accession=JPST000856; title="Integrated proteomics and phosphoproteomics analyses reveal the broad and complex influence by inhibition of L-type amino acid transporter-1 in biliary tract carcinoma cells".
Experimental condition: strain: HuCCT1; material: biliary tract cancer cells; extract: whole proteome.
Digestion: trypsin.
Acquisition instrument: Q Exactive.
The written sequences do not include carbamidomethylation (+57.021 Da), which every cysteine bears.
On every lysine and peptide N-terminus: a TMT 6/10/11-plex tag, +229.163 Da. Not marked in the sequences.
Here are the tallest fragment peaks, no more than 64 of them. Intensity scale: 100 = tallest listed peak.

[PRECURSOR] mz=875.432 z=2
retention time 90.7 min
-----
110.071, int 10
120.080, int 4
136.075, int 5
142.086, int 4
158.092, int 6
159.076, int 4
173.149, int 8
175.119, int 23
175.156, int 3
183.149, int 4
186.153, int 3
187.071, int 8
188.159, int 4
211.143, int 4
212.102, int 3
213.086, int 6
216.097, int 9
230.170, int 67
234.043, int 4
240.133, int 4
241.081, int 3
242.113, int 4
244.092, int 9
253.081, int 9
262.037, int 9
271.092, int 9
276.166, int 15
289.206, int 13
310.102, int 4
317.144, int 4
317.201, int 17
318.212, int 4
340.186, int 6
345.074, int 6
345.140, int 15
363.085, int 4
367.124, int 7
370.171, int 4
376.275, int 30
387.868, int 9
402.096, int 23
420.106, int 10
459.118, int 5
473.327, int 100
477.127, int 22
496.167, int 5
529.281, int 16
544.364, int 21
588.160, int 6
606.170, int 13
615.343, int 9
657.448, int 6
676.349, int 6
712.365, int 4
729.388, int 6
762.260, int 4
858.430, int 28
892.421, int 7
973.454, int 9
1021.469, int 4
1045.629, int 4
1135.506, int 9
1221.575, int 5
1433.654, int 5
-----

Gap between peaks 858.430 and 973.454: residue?
The peaks are 115.024 apart, matching asparagine (N) with deamidation with residue mass 115.027.

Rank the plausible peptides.
SPDFTN(deam)ENPLETR
Probability: 99%

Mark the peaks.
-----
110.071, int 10 ?
120.080, int 4 F immonium
136.075, int 5 ?
142.086, int 4 ?
158.092, int 6 y1-NH3
159.076, int 4 ?
173.149, int 8 ?
175.119, int 23 y1
175.156, int 3 ?
183.149, int 4 ?
186.153, int 3 ?
187.071, int 8 ?
188.159, int 4 ?
211.143, int 4 ?
212.102, int 3 ?
213.086, int 6 ?
216.097, int 9 ?
230.170, int 67 tag ion
234.043, int 4 ?
240.133, int 4 ?
241.081, int 3 ?
242.113, int 4 ?
244.092, int 9 ?
253.081, int 9 ?
262.037, int 9 ?
271.092, int 9 ?
276.166, int 15 y2
289.206, int 13 a1
310.102, int 4 ?
317.144, int 4 ?
317.201, int 17 b1
318.212, int 4 ?
340.186, int 6 int(PLE)
345.074, int 6 ?
345.140, int 15 ?
363.085, int 4 ?
367.124, int 7 ?
370.171, int 4 ?
376.275, int 30 ?
387.868, int 9 ?
402.096, int 23 ?
420.106, int 10 ?
459.118, int 5 ?
473.327, int 100 ?
477.127, int 22 ?
496.167, int 5 ?
529.281, int 16 b3
544.364, int 21 ?
588.160, int 6 ?
606.170, int 13 ?
615.343, int 9 y5
657.448, int 6 ?
676.349, int 6 b4
712.365, int 4 y6-NH3
729.388, int 6 y6
762.260, int 4 ?
858.430, int 28 y7
892.421, int 7 b6
973.454, int 9 y8
1021.469, int 4 b7
1045.629, int 4 ?
1135.506, int 9 b8
1221.575, int 5 y10
1433.654, int 5 y12
-----

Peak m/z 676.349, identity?
m/z 676.349 is b4: the first 4 residues (SPDF), charge 1+.

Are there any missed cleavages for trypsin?
No, none.

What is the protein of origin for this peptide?
Sodium/potassium-transporting ATPase subunit alpha-1 (ATP1A1, P05023), residues 228 to 240.